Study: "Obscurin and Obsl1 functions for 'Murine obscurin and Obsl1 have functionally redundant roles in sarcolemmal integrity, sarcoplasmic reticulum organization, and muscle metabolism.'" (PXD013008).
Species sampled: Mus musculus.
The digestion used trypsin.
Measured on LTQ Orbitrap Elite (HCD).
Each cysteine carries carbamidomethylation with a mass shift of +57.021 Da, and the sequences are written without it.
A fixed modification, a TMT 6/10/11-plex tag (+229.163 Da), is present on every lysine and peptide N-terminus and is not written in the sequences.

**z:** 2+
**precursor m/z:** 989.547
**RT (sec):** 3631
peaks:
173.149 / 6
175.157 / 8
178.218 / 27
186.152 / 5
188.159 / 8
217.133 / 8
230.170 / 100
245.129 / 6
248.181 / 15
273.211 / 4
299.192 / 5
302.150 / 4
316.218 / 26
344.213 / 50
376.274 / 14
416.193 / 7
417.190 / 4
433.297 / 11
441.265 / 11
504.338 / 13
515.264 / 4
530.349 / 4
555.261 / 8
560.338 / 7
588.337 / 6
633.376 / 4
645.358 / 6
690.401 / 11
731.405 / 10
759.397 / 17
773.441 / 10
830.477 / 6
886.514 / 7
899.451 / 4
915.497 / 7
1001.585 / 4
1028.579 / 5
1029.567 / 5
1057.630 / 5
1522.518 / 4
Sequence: NPFGNVGLLM[Oxidation]GEAGK, 99%
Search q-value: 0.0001 | Taxon: Mus musculus | Measured neutral mass: 1977.079 Da | Residues whose order the peaks leave open: V6-G7, L9-M10
Peak labels:
217.133: internal-PF-CO
230.170: intact tag
245.129: internal-PF
302.150: internal-PFG
316.218: a1
344.213: b1
376.274: y1
416.193: internal-PFGN
433.297: y2
441.265: b2
504.338: y3
515.264: internal-PFGNV
560.338: a3
588.337: b3
633.376: y4
645.358: b4
690.401: y5
731.405: a5
759.397: b5
773.441: y6-CH4SO
915.497: b7
1028.579: b8